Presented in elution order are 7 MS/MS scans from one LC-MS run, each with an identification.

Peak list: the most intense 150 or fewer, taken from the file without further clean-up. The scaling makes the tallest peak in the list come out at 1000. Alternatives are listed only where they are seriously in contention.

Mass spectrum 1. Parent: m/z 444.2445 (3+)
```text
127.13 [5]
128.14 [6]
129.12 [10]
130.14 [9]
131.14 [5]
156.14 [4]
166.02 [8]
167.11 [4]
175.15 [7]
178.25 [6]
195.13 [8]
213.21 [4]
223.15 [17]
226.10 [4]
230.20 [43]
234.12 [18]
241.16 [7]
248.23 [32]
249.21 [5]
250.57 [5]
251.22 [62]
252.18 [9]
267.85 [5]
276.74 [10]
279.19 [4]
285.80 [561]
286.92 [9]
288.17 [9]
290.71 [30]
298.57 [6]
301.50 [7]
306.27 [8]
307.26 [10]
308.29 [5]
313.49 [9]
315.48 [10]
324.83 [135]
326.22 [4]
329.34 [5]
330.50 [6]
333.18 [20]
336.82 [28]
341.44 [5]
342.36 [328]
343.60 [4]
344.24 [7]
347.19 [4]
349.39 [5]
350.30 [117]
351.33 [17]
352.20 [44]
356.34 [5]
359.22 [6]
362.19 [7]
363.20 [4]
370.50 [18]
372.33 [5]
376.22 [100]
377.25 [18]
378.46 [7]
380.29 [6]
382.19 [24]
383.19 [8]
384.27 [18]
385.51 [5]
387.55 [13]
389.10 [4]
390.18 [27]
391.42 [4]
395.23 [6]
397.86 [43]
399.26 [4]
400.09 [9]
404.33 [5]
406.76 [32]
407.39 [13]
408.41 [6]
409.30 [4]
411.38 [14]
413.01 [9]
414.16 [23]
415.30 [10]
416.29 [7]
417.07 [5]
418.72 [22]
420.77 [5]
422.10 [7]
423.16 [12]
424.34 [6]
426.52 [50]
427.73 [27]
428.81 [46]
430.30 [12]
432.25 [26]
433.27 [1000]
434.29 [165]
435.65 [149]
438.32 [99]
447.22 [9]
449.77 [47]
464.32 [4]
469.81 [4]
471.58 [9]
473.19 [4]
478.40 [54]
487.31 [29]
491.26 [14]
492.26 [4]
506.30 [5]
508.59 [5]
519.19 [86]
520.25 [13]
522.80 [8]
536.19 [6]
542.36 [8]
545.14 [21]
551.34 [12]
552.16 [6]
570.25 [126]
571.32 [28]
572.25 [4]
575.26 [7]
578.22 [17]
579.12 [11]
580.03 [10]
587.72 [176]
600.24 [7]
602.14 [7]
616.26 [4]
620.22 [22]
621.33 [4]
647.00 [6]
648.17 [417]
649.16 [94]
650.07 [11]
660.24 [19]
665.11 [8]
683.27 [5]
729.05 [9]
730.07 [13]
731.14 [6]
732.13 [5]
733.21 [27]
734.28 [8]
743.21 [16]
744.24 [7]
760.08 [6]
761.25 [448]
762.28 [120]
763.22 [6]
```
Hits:
- [TMT6plex]-C[Carbamidomethyl]EELHGK[TMT6plex], 0.99
Modified residues: a TMT 6/10/11-plex tag on the N-terminus, carbamidomethylation on C1 and a TMT 6/10/11-plex tag on K7
Calculated mass: 1329.7117 Da
Backbone bonds with an ion: 6 of 6
Source protein: Transforming acidic coiled-coil-containing protein 3 (TACC3, Q9Y6A5)
Measured neutral mass: 1329.712 Da
Marked peaks:
285.80: y3^2
324.83: b3^2
342.36: y4^2
376.22: y1
377.25: y1 M+1
390.18: b1
406.76: y5^2
433.27: y2
434.29: y2 M+1
438.32: precursor-18^3
449.77: b5^2
478.40: b6^2
519.19: b2
520.25: b2 M+1
570.25: y3
571.32: y3 M+1
620.22: a3
648.17: b3
649.16: b3 M+1
761.25: b4
762.28: b4 M+1

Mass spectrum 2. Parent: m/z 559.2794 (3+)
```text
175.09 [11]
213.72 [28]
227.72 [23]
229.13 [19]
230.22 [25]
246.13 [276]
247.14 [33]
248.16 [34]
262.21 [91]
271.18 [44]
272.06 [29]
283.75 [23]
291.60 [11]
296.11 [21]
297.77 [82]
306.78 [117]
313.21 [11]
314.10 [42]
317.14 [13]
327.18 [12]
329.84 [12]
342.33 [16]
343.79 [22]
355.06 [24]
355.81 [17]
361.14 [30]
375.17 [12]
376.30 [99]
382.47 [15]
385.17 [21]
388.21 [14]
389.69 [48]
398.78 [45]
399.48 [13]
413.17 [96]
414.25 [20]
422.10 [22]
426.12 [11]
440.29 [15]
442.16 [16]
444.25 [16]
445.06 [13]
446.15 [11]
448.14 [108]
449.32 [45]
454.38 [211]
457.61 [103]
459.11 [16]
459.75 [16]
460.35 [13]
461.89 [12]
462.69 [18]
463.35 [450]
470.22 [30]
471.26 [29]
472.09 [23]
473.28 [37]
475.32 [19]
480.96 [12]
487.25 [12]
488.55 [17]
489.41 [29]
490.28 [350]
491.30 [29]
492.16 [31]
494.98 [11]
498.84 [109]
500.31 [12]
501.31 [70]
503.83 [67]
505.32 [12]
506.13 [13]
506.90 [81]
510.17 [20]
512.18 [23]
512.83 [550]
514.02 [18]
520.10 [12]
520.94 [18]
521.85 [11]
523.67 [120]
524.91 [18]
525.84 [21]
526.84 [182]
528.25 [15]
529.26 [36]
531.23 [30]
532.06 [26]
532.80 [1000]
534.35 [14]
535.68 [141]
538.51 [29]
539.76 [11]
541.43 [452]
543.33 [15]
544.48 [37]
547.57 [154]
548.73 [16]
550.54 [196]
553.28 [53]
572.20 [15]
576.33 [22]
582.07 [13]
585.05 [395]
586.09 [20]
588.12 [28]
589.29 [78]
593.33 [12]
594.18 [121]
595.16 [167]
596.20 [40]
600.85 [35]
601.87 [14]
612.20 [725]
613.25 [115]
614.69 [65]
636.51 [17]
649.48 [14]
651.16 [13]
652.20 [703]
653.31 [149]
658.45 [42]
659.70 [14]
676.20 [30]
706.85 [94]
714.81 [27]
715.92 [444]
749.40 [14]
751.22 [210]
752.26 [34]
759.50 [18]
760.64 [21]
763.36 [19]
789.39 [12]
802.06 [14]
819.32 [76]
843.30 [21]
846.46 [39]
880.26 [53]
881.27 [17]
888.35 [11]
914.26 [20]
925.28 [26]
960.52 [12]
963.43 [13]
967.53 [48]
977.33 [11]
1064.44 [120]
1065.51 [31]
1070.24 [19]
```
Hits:
- [TMT6plex]-SHSAPSEVGFSDAR, 0.99
Modified residues: a TMT 6/10/11-plex tag on the N-terminus
Calculated mass: 1674.8165 Da
Backbone bonds with an ion: 8 of 13
Source protein: Leucine zipper protein 1 (LUZP1, Q86V48)
Measured neutral mass: 1674.816 Da
Marked peaks:
246.13: y2
306.78: b4^2
361.14: y3
376.30: y7^2
448.14: y4
449.32: y4 M+1
454.38: b2 or b7-18^2
463.35: b7^2
512.83: b8^2
523.67: y10-18^2
532.80: y10^2
541.43: b9^2
594.18: b4-18
595.16: y5
596.20: y5 M+1
612.20: b4 or y12^2
652.20: y6
653.31: y6 M+1
658.45: b11^2
706.85: b12-18^2
715.92: b12^2
751.22: y7 or b13^2
880.26: y8
881.27: y8 M+1
925.28: b7
1064.44: y10
1065.51: y10 M+1

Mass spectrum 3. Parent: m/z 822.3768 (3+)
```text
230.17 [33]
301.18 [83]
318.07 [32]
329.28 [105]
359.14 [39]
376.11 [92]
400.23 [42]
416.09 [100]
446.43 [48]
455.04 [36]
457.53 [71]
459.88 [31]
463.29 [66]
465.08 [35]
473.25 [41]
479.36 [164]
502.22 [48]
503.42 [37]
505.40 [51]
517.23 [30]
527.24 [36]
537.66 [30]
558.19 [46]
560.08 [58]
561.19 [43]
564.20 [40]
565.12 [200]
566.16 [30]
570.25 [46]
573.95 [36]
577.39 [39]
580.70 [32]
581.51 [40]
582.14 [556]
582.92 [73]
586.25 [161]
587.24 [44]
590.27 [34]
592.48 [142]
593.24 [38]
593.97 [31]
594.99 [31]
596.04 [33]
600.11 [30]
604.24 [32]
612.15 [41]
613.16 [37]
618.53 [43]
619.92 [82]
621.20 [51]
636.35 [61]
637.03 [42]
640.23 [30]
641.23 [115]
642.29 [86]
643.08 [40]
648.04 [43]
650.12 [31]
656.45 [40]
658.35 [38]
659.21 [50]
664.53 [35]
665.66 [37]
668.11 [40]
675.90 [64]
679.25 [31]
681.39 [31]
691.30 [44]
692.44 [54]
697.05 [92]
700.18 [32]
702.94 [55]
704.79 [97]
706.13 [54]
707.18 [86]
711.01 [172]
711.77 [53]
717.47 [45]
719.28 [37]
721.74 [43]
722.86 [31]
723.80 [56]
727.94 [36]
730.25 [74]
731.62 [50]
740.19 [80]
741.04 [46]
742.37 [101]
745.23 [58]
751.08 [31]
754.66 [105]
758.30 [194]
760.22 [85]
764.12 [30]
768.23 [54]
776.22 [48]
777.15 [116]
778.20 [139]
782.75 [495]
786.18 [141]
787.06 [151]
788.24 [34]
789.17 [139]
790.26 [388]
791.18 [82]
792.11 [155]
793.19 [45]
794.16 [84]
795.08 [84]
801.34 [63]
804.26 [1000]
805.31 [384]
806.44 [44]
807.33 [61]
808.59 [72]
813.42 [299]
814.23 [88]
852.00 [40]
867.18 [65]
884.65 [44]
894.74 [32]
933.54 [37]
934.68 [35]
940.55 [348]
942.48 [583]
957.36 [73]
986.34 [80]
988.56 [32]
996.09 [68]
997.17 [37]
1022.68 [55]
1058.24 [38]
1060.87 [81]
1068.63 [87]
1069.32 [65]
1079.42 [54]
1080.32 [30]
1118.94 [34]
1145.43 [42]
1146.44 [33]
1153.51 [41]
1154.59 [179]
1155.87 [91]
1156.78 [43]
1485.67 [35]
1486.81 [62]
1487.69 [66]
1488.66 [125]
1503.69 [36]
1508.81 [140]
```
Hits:
- [TMT6plex]-VQEGSARPPSAVAC[Carbamidomethyl]EDC[Carbamidomethyl]SC[Carbamidomethyl]R, 0.95
Modified residues: a TMT 6/10/11-plex tag on the N-terminus, carbamidomethylation on C14, carbamidomethylation on C17 and carbamidomethylation on C19
Calculated mass: 2464.1096 Da
Backbone bonds with an ion: 10 of 19
Source protein: 2-(3-amino-3-carboxypropyl)histidine synthase subunit 1 (DPH1, Q9BZG8)
Measured neutral mass: 2464.109 Da
Marked peaks:
301.18: a1
329.28: b1
479.36: b7^2
565.12: y4-17
566.16: y4-17 M+1
582.14: y4
586.25: b3
587.24: b3 M+1
619.92: b10^2
697.05: y5
704.79: b12^2
730.25: b5
754.66: y13^2
801.34: b6
940.55: y17^2
942.48: b16^2
986.34: y7

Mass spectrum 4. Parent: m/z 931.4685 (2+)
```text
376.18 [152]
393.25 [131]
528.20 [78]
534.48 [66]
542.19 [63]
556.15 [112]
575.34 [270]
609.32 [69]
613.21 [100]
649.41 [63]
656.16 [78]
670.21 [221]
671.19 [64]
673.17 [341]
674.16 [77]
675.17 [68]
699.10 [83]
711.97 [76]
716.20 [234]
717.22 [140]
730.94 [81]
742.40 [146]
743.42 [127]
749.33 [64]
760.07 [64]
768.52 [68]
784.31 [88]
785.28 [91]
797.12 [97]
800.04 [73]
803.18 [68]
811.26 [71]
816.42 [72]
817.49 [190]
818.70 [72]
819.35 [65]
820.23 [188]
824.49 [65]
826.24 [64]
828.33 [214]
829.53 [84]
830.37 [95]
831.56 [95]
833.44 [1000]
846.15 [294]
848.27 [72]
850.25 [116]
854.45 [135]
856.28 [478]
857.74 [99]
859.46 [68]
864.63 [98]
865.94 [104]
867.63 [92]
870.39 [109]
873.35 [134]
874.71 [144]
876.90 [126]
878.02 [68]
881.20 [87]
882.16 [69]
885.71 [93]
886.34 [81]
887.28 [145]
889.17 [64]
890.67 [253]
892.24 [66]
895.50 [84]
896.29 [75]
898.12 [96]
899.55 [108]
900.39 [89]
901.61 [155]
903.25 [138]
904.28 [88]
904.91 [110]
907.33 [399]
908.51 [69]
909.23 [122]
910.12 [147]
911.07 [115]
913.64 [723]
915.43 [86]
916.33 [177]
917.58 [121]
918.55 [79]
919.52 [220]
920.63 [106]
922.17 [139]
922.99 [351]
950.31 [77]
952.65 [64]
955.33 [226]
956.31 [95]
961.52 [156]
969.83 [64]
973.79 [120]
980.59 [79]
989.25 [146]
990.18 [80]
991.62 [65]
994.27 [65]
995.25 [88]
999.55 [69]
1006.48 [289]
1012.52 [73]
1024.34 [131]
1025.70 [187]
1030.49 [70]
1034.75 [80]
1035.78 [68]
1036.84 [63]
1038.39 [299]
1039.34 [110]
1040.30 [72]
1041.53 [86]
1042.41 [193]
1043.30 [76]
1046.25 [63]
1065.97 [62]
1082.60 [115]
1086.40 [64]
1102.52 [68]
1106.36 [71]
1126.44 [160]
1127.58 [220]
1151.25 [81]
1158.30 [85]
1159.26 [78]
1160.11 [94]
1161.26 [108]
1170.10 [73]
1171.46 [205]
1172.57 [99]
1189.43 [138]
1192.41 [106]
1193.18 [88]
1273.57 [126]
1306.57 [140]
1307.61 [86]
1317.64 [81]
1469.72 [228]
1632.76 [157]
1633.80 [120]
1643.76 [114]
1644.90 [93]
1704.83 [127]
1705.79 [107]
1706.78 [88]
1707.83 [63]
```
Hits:
- [TMT6plex]-YYNWVSFPGC[Carbamidomethyl]LAR, 0.99
Modified residues: a TMT 6/10/11-plex tag on the N-terminus and carbamidomethylation on C10
Calculated mass: 1860.9184 Da
Backbone bonds with an ion: 7 of 12
Source protein: Vascular endothelial growth factor receptor 3 (FLT4, P35916)
Measured neutral mass: 1860.922 Da
Marked peaks:
393.25: b1
528.20: a2
556.15: b2
656.16: y6-17
670.21: b3
671.19: b3 M+1
673.17: y6
674.16: y6 M+1
803.18: y7-17
820.23: y7
828.33: a4
856.28: b4
907.33: y8
908.51: y8 M+1
955.33: b5
956.31: b5 M+1
1006.48: y9
1024.34: b6-18
1042.41: b6
1043.30: b6 M+1
1171.46: b7-18
1172.57: b7-18 M+1
1189.43: b7
1192.41: y10
1306.57: y11
1307.61: y11 M+1
1469.72: y12

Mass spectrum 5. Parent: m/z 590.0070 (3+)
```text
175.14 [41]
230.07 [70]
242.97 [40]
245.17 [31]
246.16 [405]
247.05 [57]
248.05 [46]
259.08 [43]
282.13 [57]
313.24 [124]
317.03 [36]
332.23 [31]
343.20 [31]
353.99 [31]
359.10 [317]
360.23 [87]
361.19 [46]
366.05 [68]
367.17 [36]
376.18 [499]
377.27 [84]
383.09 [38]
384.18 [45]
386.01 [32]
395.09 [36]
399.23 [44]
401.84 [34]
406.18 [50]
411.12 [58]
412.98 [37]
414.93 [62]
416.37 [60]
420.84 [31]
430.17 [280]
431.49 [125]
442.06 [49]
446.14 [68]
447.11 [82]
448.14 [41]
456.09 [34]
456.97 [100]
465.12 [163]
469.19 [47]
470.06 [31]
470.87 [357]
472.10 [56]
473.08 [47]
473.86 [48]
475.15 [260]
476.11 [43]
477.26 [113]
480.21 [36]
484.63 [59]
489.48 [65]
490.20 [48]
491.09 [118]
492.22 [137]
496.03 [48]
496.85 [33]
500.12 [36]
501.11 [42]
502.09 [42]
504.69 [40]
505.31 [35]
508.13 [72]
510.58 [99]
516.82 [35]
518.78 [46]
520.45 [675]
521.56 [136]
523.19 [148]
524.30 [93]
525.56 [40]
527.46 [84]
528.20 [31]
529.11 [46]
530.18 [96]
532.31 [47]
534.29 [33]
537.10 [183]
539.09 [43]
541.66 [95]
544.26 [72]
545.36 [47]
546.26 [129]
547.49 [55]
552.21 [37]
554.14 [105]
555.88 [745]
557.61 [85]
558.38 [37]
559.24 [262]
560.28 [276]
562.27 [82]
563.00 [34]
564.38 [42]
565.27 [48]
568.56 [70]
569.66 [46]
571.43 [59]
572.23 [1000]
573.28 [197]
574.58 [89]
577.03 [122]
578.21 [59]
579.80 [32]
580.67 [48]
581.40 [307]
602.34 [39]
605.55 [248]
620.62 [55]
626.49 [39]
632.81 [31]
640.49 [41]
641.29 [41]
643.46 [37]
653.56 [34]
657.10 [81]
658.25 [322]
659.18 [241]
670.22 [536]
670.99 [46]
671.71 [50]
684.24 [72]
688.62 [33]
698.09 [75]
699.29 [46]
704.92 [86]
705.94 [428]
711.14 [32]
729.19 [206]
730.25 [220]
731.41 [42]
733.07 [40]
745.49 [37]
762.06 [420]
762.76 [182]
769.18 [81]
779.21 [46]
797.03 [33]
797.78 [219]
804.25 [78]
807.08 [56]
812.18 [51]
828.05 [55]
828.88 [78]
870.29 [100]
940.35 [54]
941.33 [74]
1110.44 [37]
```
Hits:
- [TMT6plex]-EPLELEVAVEALAR, 0.90
Modified residues: a TMT 6/10/11-plex tag on the N-terminus
Calculated mass: 1766.9981 Da
Backbone bonds with an ion: 6 of 13
Source protein: Breast cancer anti-estrogen resistance protein 1 (BCAR1, P56945)
Measured neutral mass: 1766.999 Da
Marked peaks:
246.16: y2
359.10: y3 or b1
430.17: y4
456.09: b2
520.45: b7^2
555.88: b8^2
559.24: y5
605.55: b9^2
657.10: y12^2
658.25: y6
670.22: b10^2
729.19: y7
762.06: b12^2
1110.44: b8

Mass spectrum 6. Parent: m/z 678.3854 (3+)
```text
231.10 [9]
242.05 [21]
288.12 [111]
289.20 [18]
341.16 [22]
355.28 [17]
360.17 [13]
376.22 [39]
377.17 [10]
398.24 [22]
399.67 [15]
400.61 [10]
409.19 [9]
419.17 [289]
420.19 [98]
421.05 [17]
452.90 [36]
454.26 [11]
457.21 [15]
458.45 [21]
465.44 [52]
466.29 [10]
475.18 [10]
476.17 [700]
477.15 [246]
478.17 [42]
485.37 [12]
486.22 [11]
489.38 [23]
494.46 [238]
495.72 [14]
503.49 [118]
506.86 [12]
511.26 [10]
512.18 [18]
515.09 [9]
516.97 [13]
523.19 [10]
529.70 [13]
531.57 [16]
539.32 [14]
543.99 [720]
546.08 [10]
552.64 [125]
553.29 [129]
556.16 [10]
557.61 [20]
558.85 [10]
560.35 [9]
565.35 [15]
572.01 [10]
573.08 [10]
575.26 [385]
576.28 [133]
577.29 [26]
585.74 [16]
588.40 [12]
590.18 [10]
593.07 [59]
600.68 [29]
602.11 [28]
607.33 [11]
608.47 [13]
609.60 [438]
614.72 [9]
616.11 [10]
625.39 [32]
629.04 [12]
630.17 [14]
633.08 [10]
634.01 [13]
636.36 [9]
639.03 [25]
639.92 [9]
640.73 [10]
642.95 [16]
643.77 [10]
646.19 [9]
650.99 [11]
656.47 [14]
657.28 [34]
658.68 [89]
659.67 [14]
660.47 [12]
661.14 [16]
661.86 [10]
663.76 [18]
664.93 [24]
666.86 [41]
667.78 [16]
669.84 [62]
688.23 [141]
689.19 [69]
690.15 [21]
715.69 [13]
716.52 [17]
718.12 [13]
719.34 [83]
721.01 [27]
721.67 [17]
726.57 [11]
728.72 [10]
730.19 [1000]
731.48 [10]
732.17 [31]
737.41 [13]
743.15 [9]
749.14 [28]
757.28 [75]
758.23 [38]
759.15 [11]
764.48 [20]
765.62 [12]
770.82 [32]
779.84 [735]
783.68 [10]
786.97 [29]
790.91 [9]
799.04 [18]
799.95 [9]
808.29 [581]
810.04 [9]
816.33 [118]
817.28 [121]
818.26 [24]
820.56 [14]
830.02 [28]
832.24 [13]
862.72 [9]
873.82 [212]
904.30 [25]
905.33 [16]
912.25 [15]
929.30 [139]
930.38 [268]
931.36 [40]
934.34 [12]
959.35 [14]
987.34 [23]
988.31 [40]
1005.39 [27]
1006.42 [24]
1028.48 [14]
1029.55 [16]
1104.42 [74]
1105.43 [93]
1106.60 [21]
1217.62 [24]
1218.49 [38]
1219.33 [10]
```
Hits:
- [TMT6plex]-LNDGQFTVIQLVGMLR, 0.99
Modified residues: a TMT 6/10/11-plex tag on the N-terminus
Calculated mass: 2032.1342 Da
Backbone bonds with an ion: 11 of 15
Measured neutral mass: 2032.134 Da
Marked peaks:
288.12: y2
419.17: y3
420.19: y3 M+1
465.44: y8^2
476.17: y4
477.15: y4 M+1
543.99: b8-18^2
553.29: b8^2
575.26: y5
576.28: y5 M+1
609.60: b9^2
639.03: y11^2
688.23: y6
689.19: y6 M+1
730.19: b11^2
757.28: b5
758.23: b5 M+1
779.84: b12^2
808.29: b13^2
816.33: y7
873.82: b14^2
904.30: b6
905.33: b6 M+1
930.38: b15^2
987.34: b7-18
1005.39: b7
1104.42: b8
1217.62: b9

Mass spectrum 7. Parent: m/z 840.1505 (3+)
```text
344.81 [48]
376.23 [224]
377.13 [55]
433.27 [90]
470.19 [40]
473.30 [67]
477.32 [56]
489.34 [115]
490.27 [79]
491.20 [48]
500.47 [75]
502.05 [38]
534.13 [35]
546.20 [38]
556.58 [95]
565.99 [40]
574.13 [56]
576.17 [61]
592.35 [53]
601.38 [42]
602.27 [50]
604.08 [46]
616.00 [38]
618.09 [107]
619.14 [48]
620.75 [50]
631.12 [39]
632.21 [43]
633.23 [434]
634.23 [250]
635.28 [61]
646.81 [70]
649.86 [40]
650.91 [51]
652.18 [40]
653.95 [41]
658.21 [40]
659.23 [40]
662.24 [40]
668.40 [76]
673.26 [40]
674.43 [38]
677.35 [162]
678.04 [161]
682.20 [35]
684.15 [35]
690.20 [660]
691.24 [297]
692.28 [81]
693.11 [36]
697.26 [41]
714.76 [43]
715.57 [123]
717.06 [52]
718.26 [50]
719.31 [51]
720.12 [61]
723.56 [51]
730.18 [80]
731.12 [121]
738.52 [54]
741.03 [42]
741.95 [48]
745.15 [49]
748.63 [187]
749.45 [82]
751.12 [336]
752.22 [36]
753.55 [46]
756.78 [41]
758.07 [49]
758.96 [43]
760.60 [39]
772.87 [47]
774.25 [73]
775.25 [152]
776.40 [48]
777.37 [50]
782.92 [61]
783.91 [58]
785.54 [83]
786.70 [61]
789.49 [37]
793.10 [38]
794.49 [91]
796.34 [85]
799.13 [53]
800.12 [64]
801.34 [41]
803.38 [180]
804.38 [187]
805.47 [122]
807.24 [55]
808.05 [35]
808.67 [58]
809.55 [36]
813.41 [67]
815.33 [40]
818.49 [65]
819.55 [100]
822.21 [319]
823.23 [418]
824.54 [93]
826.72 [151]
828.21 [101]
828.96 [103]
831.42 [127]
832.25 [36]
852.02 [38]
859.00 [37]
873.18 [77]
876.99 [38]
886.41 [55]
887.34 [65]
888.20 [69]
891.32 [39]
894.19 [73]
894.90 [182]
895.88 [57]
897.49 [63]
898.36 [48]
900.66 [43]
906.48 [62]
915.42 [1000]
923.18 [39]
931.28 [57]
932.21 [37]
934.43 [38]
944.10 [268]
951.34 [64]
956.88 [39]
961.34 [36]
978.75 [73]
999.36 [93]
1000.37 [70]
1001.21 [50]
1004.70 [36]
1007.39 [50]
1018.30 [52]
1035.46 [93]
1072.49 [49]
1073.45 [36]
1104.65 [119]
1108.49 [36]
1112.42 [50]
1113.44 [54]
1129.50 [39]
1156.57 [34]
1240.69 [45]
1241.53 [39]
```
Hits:
- [TMT6plex]-DVTEVLILQLFSQIGPC[Carbamidomethyl]K[TMT6plex], 0.99
Modified residues: a TMT 6/10/11-plex tag on the N-terminus, carbamidomethylation on C17 and a TMT 6/10/11-plex tag on K18
Calculated mass: 2517.4282 Da
Backbone bonds with an ion: 10 of 17
Source protein: Nucleolysin TIAR (TIAL1, Q01085)
Measured neutral mass: 2517.430 Da
Marked peaks:
376.23: y1
377.13: y1 M+1
633.23: y3
677.35: b10^2
690.20: y4
691.24: y4 M+1
751.12: b11^2
785.54: b12-18^2 or y5-18
794.49: b12^2
803.38: y5
886.41: b6
915.42: b14^2
999.36: b7
1240.69: b9
1241.53: b9 M+1

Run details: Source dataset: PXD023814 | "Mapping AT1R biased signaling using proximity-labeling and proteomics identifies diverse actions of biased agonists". Source organism: Homo sapiens. The peptides result from digestion with trypsin. Note that fragmentation was by CID. MS2 resolution: low (0.5 m/z tolerance).